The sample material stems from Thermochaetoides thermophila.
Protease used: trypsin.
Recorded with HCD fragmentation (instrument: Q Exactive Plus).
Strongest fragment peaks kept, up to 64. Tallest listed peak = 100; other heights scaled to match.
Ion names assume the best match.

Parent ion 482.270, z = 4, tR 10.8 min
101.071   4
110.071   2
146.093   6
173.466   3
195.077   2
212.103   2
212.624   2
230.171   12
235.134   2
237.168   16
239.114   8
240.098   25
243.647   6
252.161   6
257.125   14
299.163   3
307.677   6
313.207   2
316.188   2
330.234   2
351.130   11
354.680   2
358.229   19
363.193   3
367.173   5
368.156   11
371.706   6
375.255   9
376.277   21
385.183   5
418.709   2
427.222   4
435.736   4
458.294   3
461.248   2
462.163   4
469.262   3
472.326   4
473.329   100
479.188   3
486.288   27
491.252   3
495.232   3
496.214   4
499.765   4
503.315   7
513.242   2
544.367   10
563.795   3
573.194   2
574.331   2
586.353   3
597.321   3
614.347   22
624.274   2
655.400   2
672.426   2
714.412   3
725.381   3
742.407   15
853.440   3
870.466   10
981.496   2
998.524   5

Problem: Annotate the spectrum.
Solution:
m/z 376.277: y1
m/z 473.329: y2
m/z 237.168: y2++
m/z 544.367: y3
m/z 672.426: y4
m/z 358.229: b1
m/z 486.288: b2
m/z 614.347: b3
m/z 742.407: b4
m/z 870.466: b5
m/z 998.524: b6
m/z 655.400: y4-NH3
m/z 469.262: b2-NH3
m/z 597.321: b3-NH3
m/z 725.381: b4-NH3
m/z 853.440: b5-NH3
m/z 981.496: b6-NH3
m/z 330.234: a1
m/z 458.294: a2
m/z 586.353: a3
m/z 714.412: a4
m/z 257.125: int QQ
m/z 385.183: int QQQ
m/z 513.242: int QQQQ
m/z 101.071: imm. Q
m/z 230.171: intact tag

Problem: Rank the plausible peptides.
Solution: [+229.1629]-QQQQQQQQQAPK[+229.1629]
Conf.: 99%

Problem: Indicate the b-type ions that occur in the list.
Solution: b1, b2, b3, b4, b5 and b6.